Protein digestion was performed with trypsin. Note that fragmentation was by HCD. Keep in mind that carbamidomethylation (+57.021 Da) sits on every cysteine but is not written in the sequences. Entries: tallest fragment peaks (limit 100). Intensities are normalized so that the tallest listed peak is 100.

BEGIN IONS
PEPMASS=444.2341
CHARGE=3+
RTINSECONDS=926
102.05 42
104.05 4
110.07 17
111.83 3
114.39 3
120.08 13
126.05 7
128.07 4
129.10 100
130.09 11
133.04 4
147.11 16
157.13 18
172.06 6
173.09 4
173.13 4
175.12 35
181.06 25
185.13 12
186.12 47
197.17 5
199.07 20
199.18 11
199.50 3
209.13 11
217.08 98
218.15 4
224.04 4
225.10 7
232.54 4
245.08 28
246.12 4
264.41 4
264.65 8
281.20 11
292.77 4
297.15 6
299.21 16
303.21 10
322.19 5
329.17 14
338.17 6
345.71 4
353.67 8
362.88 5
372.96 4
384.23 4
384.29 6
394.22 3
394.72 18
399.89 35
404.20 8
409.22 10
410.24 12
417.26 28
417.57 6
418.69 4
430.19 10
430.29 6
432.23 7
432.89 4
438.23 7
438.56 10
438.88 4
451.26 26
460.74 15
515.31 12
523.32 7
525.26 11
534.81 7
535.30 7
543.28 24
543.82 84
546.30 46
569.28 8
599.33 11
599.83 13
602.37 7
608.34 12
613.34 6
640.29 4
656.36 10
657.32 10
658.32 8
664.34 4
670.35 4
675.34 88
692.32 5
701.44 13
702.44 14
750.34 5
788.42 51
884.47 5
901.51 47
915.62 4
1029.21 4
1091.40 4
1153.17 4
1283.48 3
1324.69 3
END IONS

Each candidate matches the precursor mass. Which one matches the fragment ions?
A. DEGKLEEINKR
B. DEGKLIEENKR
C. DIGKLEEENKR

Answer: B
How many b and y ions does each candidate match? 14 for A, 18 for B and 9 for C.

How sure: fairly confident
Annotated peaks: 217.08 is a2; 675.34 is y5; 543.82 is y9(2+); 788.42 is y6; 186.12 is internal-GK; 901.51 is y7; 546.30 is y4; 102.05 is Imm-E; 175.12 is y1; 245.08 is b2; 417.26 is y3; 451.26 is y7(2+); 543.28 is b5; 394.72 is y6(2+); 299.21 is internal-GKL; 329.17 is y5-18(2+); 599.83 is y10-17(2+); 608.34 is y10(2+); 515.31 is y8(2+); 525.26 is b5-18; 599.33 is y10-18(2+); 209.13 is y3(2+); 438.56 is precursor-17(3+); 303.21 is y2; 657.32 is y5-18; 656.36 is b6; 430.19 is b4; 658.32 is y5-17; 264.65 is y4-18(2+); 534.81 is y9-18(2+); 438.23 is precursor-18(3+); 535.30 is y9-17(2+); 338.17 is y5(2+); 884.47 is y7-17; 362.88 is y9(3+)